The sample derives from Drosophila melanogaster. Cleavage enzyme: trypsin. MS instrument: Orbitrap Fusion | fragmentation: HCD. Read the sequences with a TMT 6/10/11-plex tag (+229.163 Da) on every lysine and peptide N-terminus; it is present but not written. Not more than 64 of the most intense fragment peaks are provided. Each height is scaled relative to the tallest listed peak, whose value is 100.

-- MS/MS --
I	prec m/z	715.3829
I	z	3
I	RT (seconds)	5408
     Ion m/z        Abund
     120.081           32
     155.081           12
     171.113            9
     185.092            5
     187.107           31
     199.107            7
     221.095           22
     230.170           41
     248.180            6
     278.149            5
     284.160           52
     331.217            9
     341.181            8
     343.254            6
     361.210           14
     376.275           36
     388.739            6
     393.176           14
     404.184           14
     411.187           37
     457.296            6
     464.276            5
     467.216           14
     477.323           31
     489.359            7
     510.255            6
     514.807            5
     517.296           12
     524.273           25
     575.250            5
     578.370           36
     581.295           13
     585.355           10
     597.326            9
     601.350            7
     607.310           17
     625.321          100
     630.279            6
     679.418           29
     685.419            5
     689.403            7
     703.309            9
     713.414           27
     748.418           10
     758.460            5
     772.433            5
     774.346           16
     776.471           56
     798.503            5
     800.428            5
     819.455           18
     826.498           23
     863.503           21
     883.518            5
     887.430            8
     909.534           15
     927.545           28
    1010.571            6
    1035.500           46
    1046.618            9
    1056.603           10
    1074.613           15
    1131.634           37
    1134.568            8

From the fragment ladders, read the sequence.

Precursor at m/z 715.3829 and 3+, hence neutral mass 2143.127 Da.

Here is the y series, read from the C-terminus and starting from water plus a proton (19.018):
y1 376.275: +357.257 = K(+229.16)
y2 477.323: +101.048 = T
y3 578.370: +101.047 = T
y4 679.418: +101.048 = T
y5 776.471: +97.053 = P
y6 863.503: +87.032 = S
y7 1010.571: +147.068 = F
MH+ - last y ion: 1133.56 = residues left unassigned

b fragments, read from the N-terminus, starting with one proton (1.007):
b1 361.210: +360.203 = M with the terminal +229.16
b2 524.273: +163.063 = Y
b3 625.321: +101.048 = T
b ion 1035.500: +410.179 = residues left unassigned
b ion 1134.568: +99.068 = V

Partial sequence: MYT{410.179}VFSPTTTK.

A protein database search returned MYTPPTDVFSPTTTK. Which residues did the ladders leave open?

PPTD accounts for the 410.179 gap (calc. 410.180).
Peptide mass: 2143.128 Da (calculated).

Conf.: 99%
Identified fragments:
immonium F: 120.081
internal-TP-CO: 171.113
internal-SP: 185.092
internal-TP: 199.107
whole tag: 230.170
b1: 361.210
y1: 376.275
y5++: 388.739
internal-PPTD: 411.187
y2: 477.323
internal-PPTDV: 510.255
b2: 524.273
y3: 578.370
a3: 597.326
b3-H2O: 607.310
b3: 625.321
y4: 679.418
y5-H2O: 758.460
y5: 776.471
y6: 863.503
y7: 1010.571
b7: 1035.500
b8: 1134.568